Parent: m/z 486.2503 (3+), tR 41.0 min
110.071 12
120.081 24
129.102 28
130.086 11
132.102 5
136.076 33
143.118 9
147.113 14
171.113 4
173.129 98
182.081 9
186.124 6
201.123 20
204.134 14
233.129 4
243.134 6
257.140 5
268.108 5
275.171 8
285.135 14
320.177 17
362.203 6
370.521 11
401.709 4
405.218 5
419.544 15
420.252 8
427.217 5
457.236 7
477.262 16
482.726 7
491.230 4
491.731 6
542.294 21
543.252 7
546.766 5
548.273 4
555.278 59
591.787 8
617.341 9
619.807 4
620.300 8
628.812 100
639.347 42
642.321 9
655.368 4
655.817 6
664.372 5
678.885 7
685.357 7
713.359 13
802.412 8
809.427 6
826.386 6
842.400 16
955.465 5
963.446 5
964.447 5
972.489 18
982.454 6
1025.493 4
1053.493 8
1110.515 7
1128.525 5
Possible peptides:
  SLFHYRQYSAGK [0.99]
Modifications: none
Molecular formula: C67H97N19O18
Theoretical neutral mass: 1455.7259 Da
Precursor error: +2.2 ppm
Backbone bonds with an ion: 9 of 11
Measured neutral mass: 1455.729 Da
Residues whose order the peaks leave open: R6-Y8
Ion assignments:
110.071 12 imm(H)
120.081 24 imm(F)
129.102 28 y_1-H2O
130.086 11 y_1-NH3
132.102 5 unknown
136.076 33 imm(Y)
143.118 9 unknown
147.113 14 y_1
171.113 4 unknown
173.129 98 a_2
182.081 9 unknown
186.124 6 y_2-H2O
201.123 20 b_2
204.134 14 y_2
233.129 4 unknown
243.134 6 unknown
257.140 5 internal-FH-CO
268.108 5 unknown
275.171 8 y_3
285.135 14 internal-FH
320.177 17 unknown
362.203 6 y_4
370.521 11 y_9^3+
401.709 4 unknown
405.218 5 y_7^2+
419.544 15 y_10^3+
420.252 8 unknown
427.217 5 unknown
457.236 7 y_11^3+
477.262 16 unknown
482.726 7 unknown
491.230 4 unknown
491.731 6 unknown
542.294 21 unknown
543.252 7 unknown
546.766 5 y_9-NH3^2+
548.273 4 b_8^2+
555.278 59 y_9^2+
591.787 8 b_9^2+
617.341 9 unknown
619.807 4 y_10-H2O^2+
620.300 8 y_10-NH3^2+
628.812 100 y_10^2+
639.347 42 unknown
642.321 9 unknown
655.368 4 unknown
655.817 6 b_11^2+
664.372 5 unknown
678.885 7 unknown
685.357 7 y_11^2+
713.359 13 unknown
802.412 8 unknown
809.427 6 y_7
826.386 6 unknown
842.400 16 unknown
955.465 5 y_8-NH3
963.446 5 unknown
964.447 5 unknown
972.489 18 y_8
982.454 6 unknown
1025.493 4 unknown
1053.493 8 unknown
1110.515 7 unknown
1128.525 5 unknown

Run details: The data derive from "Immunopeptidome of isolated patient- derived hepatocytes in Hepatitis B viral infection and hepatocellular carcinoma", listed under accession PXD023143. The sample was sourced from Homo sapiens. The sample: extract: HLA-I bound peptides (immunoprecipitation). Data were acquired on peptides that had not been treated with a protease. Fragmentation: HCD; instrument: Orbitrap Fusion Lumos.